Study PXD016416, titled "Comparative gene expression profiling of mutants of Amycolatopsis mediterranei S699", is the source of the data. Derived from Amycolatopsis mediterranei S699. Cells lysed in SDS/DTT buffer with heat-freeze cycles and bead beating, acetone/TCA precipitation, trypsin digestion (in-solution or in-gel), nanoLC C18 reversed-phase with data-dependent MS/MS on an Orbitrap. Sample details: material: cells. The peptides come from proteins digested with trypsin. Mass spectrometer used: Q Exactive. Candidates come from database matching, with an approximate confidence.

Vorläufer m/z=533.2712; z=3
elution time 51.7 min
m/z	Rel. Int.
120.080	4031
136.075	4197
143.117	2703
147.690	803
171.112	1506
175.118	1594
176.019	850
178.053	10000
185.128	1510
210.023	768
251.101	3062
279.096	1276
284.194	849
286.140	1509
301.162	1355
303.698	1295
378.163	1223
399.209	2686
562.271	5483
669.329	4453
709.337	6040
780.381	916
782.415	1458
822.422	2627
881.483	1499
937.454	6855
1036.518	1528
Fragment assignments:
  175.118 y1 +R
  399.209 y3 +SH
  562.271 y4 +Y
  709.337 y5 +F
  822.422 y6 +I
  937.454 y7 +D
  171.112 b2 +LG
  284.194 b3 +L
  1036.518 b9
  143.117 a2
  251.101 internal YS
  279.096 internal DY
  286.140 internal GLD
  378.163 internal DYV
  120.080 Imm-F
  136.075 Imm-Y
First choice: LGLDYVDIFYSHR
Conf.: almost certain, 99%
Modified residues: none | Share of listed intensity explained: 65% | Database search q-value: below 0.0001 | From protein: Aldo/keto reductase (RAM_15250, A0A9R0NVT1) | Residues: 127-139 | Organism: Amycolatopsis mediterranei | Precursor neutral mass: 1596.792 Da | Residues the ladder does not order: L1-G2, D4-V6, S11-H12